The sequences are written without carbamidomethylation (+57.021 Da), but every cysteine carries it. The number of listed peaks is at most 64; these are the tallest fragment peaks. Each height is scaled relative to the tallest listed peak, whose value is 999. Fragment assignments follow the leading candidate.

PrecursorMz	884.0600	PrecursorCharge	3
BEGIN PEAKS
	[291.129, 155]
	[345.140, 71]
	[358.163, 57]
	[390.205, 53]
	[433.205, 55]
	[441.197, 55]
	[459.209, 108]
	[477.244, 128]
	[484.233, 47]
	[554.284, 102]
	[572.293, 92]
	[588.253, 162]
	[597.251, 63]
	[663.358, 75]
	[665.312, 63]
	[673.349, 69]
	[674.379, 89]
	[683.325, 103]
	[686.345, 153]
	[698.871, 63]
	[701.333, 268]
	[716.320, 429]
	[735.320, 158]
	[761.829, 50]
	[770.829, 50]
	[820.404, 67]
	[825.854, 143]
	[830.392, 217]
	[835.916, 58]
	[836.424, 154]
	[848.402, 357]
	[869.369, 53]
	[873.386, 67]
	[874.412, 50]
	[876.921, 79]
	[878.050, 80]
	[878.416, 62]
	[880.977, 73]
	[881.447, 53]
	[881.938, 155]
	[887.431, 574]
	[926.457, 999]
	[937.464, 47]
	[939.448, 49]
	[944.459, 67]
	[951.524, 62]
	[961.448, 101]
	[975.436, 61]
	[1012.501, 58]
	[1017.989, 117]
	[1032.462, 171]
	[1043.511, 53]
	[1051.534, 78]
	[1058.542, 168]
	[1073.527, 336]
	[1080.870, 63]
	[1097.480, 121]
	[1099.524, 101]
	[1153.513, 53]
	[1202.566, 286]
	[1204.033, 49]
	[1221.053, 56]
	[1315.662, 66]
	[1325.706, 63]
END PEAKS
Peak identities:
484.233	y4
477.244	y9 2+
825.854	y14 2+
975.436	y16 2+ +WL
1032.462	y17 2+ +N
1153.513	y19 2+ +LE
1204.033	y20 2+ +T
345.140	b4
873.386	y15-H2O 2+
869.369	b8-H2O
878.050	precursor-H2O 3+
Rank 1: GADTLENWLCM[+15.9949]NEFPATSIHGDR 0.90
Elemental formula: C112H168N32O39S2 | Intensity explained: 11% | Backbone bonds with an ion: 7 of 22 | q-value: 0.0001

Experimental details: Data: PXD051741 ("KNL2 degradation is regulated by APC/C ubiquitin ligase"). The biological source of the sample is Arabidopsis thaliana. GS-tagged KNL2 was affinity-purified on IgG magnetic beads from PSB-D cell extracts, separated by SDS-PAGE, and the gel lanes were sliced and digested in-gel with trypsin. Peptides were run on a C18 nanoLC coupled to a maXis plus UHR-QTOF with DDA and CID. Recorded for this sample: extract: IgG bead affinity purification, in-gel tryptic digest. The digest was prepared with trypsin. The measurements were made on maXis.